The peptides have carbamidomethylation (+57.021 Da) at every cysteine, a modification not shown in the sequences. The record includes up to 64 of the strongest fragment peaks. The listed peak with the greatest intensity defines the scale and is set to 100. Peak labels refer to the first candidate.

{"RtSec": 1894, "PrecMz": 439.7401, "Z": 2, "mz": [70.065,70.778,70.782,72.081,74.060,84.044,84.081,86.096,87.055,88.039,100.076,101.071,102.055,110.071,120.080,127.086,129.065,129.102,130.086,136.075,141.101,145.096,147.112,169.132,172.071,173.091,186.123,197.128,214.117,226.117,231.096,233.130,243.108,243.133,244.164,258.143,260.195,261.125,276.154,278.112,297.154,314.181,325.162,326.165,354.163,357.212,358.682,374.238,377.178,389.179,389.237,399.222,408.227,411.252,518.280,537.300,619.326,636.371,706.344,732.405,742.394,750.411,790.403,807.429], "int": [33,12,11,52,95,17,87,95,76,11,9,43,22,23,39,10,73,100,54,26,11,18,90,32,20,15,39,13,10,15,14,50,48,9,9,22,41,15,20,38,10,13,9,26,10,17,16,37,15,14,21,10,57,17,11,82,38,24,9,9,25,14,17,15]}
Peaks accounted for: 72.081 is V immonium, 84.081 is K-NH3 immonium, 86.096 is L/I immonium, 87.055 is N immonium, 101.071 is a2, 129.065 is b2, 129.102 is y1-H2O, 130.086 is y1-NH3, 136.075 is Y immonium, 147.112 is y1, 243.108 is b3, 260.195 is y2, 357.212 is y3-NH3, 374.238 is y3, 377.178 is int(NVY), 537.300 is y4, 636.371 is y5, 750.411 is y6, 790.403 is y7-NH3, 807.429 is y7
Hits:
- AGNVYNLK [99%]
Chemical formula: C39H63N11O12
Precursor mass error: -0.1 ppm
Bond coverage: 7 of 7
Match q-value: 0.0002

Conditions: Enzyme used for proteolysis: trypsin. The instrument in this experiment was Q Exactive Plus; ions were fragmented by HCD.